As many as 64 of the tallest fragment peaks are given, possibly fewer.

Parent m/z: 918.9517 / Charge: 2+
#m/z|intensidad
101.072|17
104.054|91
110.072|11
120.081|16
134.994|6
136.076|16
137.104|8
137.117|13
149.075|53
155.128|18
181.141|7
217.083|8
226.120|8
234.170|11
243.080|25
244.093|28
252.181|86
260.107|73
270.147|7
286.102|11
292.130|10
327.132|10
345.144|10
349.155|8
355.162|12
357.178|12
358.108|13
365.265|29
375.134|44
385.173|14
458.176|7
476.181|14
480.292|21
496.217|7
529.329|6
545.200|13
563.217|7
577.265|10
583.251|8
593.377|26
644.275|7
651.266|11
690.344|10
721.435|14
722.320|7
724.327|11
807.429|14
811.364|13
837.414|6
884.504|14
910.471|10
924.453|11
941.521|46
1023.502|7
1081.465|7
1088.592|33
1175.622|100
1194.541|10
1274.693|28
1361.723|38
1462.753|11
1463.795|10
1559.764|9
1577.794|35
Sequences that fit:
* MQDTSVSFGYQLDLPK[+8.0142]: confident
Mods: a heavy SILAC label on K16 | Precursor mass error: +1.8 ppm | Bonds covered: 14 of 15 | Source protein: Mitochondrial import receptor subunit TOM40 homolog (TOMM40, O96008) | Position in protein: 294-309 | Species: Homo sapiens | Precursor neutral mass: 1835.889 Da
Annotated peaks: Q immonium (101.07); M immonium (104.05); F immonium (120.08); Y immonium (136.08); y(1)-H2O (137.12); y(1) (155.13); DT internal (217.08); y(2)-H2O (234.17); b(2)-NH3 (243.08); QD internal (244.09); y(2) (252.18); b(2) (260.11); YQ internal (292.13); QDT-H2O internal (327.13); QDT internal (345.14); GYQ internal (349.16); QLD internal (357.18); b(3)-NH3 (358.11); y(3) (365.27); b(3) (375.13); b(4)-H2O (458.18); b(4) (476.18); y(4) (480.29); FGYQ internal (496.22); b(5)-H2O (545.20); b(5) (563.22); y(5) (593.38); b(6)-H2O (644.28); y(6) (721.44); y(7) (884.50); y(8) (941.52); y(9) (1088.59); y(10) (1175.62); y(11) (1274.69); y(12) (1361.72); y(14) (1577.79)

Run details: Derived from Homo sapiens. Conditions of this sample: strain: SNU-16; material: cells; health: stomach cancer; fraction: fraction 6. The digestion used trypsin. Acquisition details: instrument Q Exactive, fragmentation HCD.